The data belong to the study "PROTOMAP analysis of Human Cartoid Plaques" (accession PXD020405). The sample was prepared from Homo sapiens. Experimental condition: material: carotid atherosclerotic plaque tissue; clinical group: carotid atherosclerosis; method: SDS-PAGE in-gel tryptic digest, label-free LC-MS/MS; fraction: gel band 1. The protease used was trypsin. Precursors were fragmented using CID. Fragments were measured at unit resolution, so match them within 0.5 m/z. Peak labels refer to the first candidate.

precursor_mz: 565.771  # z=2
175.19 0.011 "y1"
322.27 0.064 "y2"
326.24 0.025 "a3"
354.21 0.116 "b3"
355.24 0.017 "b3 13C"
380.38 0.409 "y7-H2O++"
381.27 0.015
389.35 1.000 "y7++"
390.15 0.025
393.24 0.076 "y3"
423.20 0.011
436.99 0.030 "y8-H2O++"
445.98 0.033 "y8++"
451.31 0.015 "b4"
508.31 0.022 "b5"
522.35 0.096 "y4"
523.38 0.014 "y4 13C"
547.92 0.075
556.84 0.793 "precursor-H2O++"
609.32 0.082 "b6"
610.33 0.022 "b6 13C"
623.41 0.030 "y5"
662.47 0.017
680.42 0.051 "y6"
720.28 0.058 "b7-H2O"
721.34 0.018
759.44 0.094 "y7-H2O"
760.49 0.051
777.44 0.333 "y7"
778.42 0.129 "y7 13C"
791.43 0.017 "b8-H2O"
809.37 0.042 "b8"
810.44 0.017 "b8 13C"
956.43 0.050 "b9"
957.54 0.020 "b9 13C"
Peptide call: C(pyrocam)PLPGTEAFR
Estimated confidence: fair
Runners-up: n/a
Measured neutral mass: 1129.527 Da